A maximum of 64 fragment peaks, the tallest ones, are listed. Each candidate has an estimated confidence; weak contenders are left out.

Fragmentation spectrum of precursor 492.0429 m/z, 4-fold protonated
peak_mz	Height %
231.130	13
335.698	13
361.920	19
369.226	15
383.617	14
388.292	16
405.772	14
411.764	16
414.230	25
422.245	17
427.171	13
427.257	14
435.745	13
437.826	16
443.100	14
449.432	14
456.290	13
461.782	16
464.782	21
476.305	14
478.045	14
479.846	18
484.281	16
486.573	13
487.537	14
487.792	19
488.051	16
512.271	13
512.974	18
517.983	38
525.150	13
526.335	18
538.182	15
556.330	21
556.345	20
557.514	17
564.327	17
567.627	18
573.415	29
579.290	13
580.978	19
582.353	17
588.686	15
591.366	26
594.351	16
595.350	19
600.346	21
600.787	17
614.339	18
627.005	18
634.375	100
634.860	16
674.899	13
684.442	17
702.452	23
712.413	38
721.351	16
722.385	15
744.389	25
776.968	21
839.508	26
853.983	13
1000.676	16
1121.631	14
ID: GKDIKGVSEIVHEGKKIK (confidence 90%)
PTMs: none | Elemental formula: C87H153N25O26 | Mass error: +0.3 ppm | Matched intensity: 33% | Backbone bonds with an ion: 8 of 17 | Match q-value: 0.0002 | Species: Mus musculus | Measured neutral mass: 1964.142 Da
Ion assignments:
  388.292 y3
  414.230 b4
  487.537 precursor-H2O⁴⁺
  487.792 precursor-NH3⁴⁺
  517.983 y14³⁺
  526.335 y9²⁺
  573.415 y5
  582.353 y10-NH3²⁺
  634.375 y11²⁺
  674.899 y12-H2O²⁺
  684.442 y6-H2O
  702.452 y6
  712.413 y13²⁺
  839.508 y7

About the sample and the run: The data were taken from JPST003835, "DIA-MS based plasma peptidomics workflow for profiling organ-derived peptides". Sample source (organism): Mus musculus. Recorded for this sample: material: liver; extract: endogenous peptide extract. The peptides were analyzed without enzymatic digestion. Acquisition instrument: timsTOF HT.